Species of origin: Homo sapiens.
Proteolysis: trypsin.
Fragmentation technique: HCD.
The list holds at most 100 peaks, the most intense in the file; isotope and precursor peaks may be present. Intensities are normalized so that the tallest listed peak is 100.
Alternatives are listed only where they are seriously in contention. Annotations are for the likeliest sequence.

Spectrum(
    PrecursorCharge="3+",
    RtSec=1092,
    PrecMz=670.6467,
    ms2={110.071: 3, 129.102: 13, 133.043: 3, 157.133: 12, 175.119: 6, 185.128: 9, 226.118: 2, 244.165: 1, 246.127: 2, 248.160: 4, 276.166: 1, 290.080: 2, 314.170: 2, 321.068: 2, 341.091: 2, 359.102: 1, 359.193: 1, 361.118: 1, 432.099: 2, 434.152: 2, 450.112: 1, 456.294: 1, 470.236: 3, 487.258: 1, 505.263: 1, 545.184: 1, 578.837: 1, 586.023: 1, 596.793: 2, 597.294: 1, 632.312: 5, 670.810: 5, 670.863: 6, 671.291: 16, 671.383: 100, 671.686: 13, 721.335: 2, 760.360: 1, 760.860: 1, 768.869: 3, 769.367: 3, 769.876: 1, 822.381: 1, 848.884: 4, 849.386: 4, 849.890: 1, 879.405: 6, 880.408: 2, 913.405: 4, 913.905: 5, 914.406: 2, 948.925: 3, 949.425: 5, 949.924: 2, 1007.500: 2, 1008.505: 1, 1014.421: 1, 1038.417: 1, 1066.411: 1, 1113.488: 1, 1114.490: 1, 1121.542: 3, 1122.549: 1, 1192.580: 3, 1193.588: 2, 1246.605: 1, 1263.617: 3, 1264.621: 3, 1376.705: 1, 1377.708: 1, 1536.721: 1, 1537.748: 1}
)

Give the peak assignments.
248.160	y2 +TK
505.263	y4 +QE
721.335	y6 +SE
822.381	y7 +T
879.405	y8 +G
1007.500	y9 +K
1121.542	y10 +N
1192.580	y11 +A
596.793	y11 2+
1263.617	y12 +A
632.312	y12 2+
1376.705	y13 +I
1536.721	y14 +C[Carbamidomethyl]
768.869	y14 2+
848.884	y15 2+ +C[Carbamidomethyl]
913.405	y16 2+ +E
948.925	y17 2+ +A
185.128	b2 +LA
314.170	b3 +E
129.102	y1-H2O
359.193	y3-H2O
760.360	y14-NH3 2+
157.133	a2
290.080	int. EC[Carbamidomethyl]
321.068	int. C[Carbamidomethyl]C[Carbamidomethyl]
361.118	int. AEC[Carbamidomethyl]
432.099	int. EC[Carbamidomethyl]C[Carbamidomethyl]-H2O
434.152	int. C[Carbamidomethyl]C[Carbamidomethyl]I
450.112	int. EC[Carbamidomethyl]C[Carbamidomethyl]
133.043	imm. C(cam)
597.294	y11 2+ iso1
760.860	y14-NH3 2+ iso1
769.367	y14 2+ iso1
769.876	y14 2+ iso2
849.386	y15 2+ iso1
849.890	y15 2+ iso2
880.408	y8 iso1
913.905	y16 2+ iso1
914.406	y16 2+ iso2
949.425	y17 2+ iso1
949.924	y17 2+ iso2
1008.505	y9 iso1
1122.549	y10 iso1
1193.588	y11 iso1
1264.621	y12 iso1
1377.708	y13 iso1

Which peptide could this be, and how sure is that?
LAEC[Carbamidomethyl]C[Carbamidomethyl]IAANKGTSEQETK
Certainty: near certain

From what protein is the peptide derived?
CCR4-NOT transcription complex subunit 10 (CNOT10, Q9H9A5), residues 395 to 412.

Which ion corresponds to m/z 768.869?
The ion y14 2+ gives the peak at m/z 768.869; it corresponds to the last 14 residues (CIAANKGTSEQETK), charge 2+.